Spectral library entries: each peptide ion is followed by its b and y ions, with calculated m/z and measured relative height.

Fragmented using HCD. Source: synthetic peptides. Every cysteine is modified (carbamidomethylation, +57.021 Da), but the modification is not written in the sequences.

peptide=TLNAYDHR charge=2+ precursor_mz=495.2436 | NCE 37
```
175.119; 20.2 "y1"
215.139; 15.5 "b2"
295.638; 1.2 "y4(2+)"
312.178; 100.0 "y2"
329.182; 4.8 "b3"
331.156; 2.1 "y5(2+)"
388.178; 1.7 "y6(2+)"
400.219; 1.1 "b4"
427.205; 5.8 "y3"
444.720; 0.6 "y7(2+)"
590.268; 9.9 "y4"
661.305; 12.3 "y5"
775.348; 33.7 "y6"
888.432; 1.2 "y7"
```

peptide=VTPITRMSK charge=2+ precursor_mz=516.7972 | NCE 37
```
147.113; 19.2 "y1"
201.123; 26.2 "b2"
234.145; 5.6 "y2"
365.185; 1.7 "y3"
368.213; 3.3 "y6(2+)"
416.739; 85.7 "y7(2+)"
467.263; 9.3 "y8(2+)"
521.286; 3.4 "y4"
622.334; 72.0 "y5"
735.418; 43.1 "y6"
832.471; 100.0 "y7"
886.482; 2.2 "b8"
933.519; 3.2 "y8"
```

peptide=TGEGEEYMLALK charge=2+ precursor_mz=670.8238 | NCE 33
```
147.113; 34.6 "y1"
159.076; 100.0 "b2"
260.197; 34.6 "y2"
288.119; 33.1 "b3"
331.234; 49.5 "y3"
345.140; 9.8 "b4"
369.715; 1.0 "y6(2+)"
444.318; 36.4 "y4"
474.183; 4.4 "b5"
575.359; 36.9 "y5"
603.226; 2.8 "b6"
620.300; 1.0 "y11(2+)"
738.422; 47.0 "y6"
867.464; 55.3 "y7"
897.329; 3.3 "b8"
996.507; 19.8 "y8"
1010.414; 1.0 "b9"
1053.529; 88.0 "y9"
1081.451; 1.1 "b10"
1182.571; 18.1 "y10"
1239.593; 14.1 "y11"
```

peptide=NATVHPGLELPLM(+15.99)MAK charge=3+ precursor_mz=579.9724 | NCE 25
```
147.113; 12.3 "y1"
186.087; 26.9 "b2"
353.685; 54.0 "y6(2+)"
410.227; 16.0 "y7(2+)"
460.235; 5.2 "b9(2+)"
523.262; 3.8 "b5"
608.327; 17.8 "y11(2+)"
609.310; 4.7 "y5"
676.857; 14.6 "y12(2+)"
706.363; 99.4 "y6"
726.391; 12.3 "y13(2+)"
776.915; 100.0 "y14(2+)"
819.447; 12.1 "y7"
919.463; 27.7 "b9"
1032.547; 6.4 "b10"
1215.648; 17.8 "y11"
```

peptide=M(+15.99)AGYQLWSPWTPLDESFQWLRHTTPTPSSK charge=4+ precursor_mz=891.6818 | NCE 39
```
147.113; 15.8 "y1"
219.080; 43.5 "b2"
234.145; 17.4 "y2"
276.101; 22.4 "b3"
321.177; 10.7 "y3"
418.230; 100.0 "y4"
439.165; 11.5 "b4"
519.277; 9.5 "y5"
567.223; 20.2 "b5"
616.330; 45.5 "y6"
680.307; 17.3 "b6"
717.378; 13.3 "y7"
769.907; 6.2 "y13(2+)"
818.425; 9.6 "y8"
886.958; 6.6 "y15(2+)"
951.479; 5.8 "y16(2+)"
953.419; 9.8 "b8"
955.484; 8.4 "y9"
1008.992; 12.7 "y17(2+)"
1065.534; 7.2 "y18(2+)"
1111.585; 8.4 "y10"
1114.061; 31.6 "y19(2+)"
1224.670; 7.6 "y11"
1410.749; 9.5 "y12"
```

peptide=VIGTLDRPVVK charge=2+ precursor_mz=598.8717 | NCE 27
```
147.113; 11.9 "y1"
213.160; 20.2 "b2"
246.181; 6.8 "y2"
270.181; 4.7 "b3"
371.229; 3.2 "b4"
426.751; 0.7 "b8(2+)"
442.302; 3.8 "y4"
464.285; 2.8 "y8(2+)"
476.285; 2.4 "b9(2+)"
484.313; 0.9 "b5"
492.795; 22.4 "y9(2+)"
525.819; 1.8 "b10(2+)"
549.338; 29.7 "y10(2+)"
713.430; 10.4 "y6"
755.441; 3.8 "b7"
826.515; 11.5 "y7"
852.494; 0.9 "b8"
927.562; 7.2 "y8"
951.562; 9.9 "b9"
984.584; 100.0 "y9"
1050.631; 15.7 "b10"
1097.668; 4.5 "y10"
```

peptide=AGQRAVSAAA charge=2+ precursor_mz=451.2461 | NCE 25
```
161.092; 27.2 "y2"
257.124; 4.2 "b3"
292.169; 0.7 "b6(2+)"
335.685; 4.4 "b7(2+)"
371.204; 61.6 "b8(2+)"
406.722; 33.9 "b9(2+)"
415.728; 0.7 "y9(2+)"
484.263; 1.1 "b5"
583.331; 3.7 "b6"
670.363; 5.4 "b7"
741.400; 100.0 "b8"
812.437; 12.8 "b9"
830.448; 1.1 "y9"
```

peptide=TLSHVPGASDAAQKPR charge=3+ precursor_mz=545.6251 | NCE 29
```
175.119; 4.6 "y1"
215.139; 10.7 "b2"
272.172; 10.4 "y2"
300.185; 6.1 "y5(2+)"
302.171; 1.7 "b3"
335.703; 18.8 "y6(2+)"
382.208; 2.1 "b8(2+)"
393.217; 3.5 "y7(2+)"
400.267; 8.8 "y3"
436.733; 5.1 "y8(2+)"
439.230; 14.0 "b4"
472.251; 2.4 "y9(2+)"
483.238; 11.4 "b10(2+)"
500.762; 4.9 "y10(2+)"
518.757; 6.6 "b11(2+)"
528.325; 14.3 "y4"
538.298; 27.5 "b5"
549.289; 100.0 "y11(2+)"
598.823; 19.5 "y12(2+)"
599.362; 17.4 "y5"
618.304; 2.7 "b13(2+)"
667.352; 4.7 "y13(2+)"
670.399; 8.9 "y6"
692.373; 2.6 "b7"
710.868; 18.7 "y14(2+)"
763.410; 3.7 "b8"
785.426; 6.2 "y7"
872.458; 5.7 "y8"
965.469; 7.6 "b10"
1000.517; 2.0 "y10"
1036.506; 2.5 "b11"
1097.570; 12.7 "y11"
```

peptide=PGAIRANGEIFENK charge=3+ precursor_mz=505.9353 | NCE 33
```
131.081; 3.9 "y2(2+)"
147.113; 56.1 "y1"
155.081; 31.7 "b2"
226.119; 35.2 "b3"
248.156; 4.3 "b5(2+)"
261.156; 48.8 "y2"
339.203; 3.9 "b4"
369.206; 4.6 "b8(2+)"
390.198; 10.5 "y3"
390.200; 10.5 "y6(2+)"
433.728; 41.7 "b9(2+)"
490.270; 24.7 "b10(2+)"
537.267; 21.8 "y4"
563.804; 10.9 "b11(2+)"
628.325; 14.2 "b12(2+)"
645.844; 10.9 "y11(2+)"
650.351; 11.5 "y5"
681.362; 34.9 "y12(2+)"
709.873; 100.0 "y13(2+)"
866.448; 37.4 "b9"
979.532; 23.7 "b10"
```

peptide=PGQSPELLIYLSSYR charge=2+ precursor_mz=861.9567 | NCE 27
```
155.081; 3.9 "b2"
175.119; 3.3 "y1"
283.140; 35.2 "b3"
338.182; 1.9 "y2"
370.172; 42.6 "b4"
425.214; 4.6 "y3"
467.225; 1.9 "b5"
512.246; 15.5 "y4"
596.267; 6.3 "b6"
625.330; 12.9 "y5"
677.374; 11.5 "y11(2+)"
709.352; 9.5 "b7"
720.890; 3.3 "y12(2+)"
784.920; 3.5 "y13(2+)"
788.394; 39.1 "y6"
813.430; 1.9 "y14(2+)"
822.436; 12.2 "b8"
901.478; 33.2 "y7"
935.520; 13.1 "b9"
1014.562; 27.2 "y8"
1098.583; 4.2 "b10"
1127.646; 15.0 "y9"
1211.667; 4.5 "b11"
1256.688; 6.7 "y10"
1298.699; 0.9 "b12"
1353.741; 100.0 "y11"
1440.773; 36.7 "y12"
1568.832; 2.2 "y13"
1625.853; 5.4 "y14"
```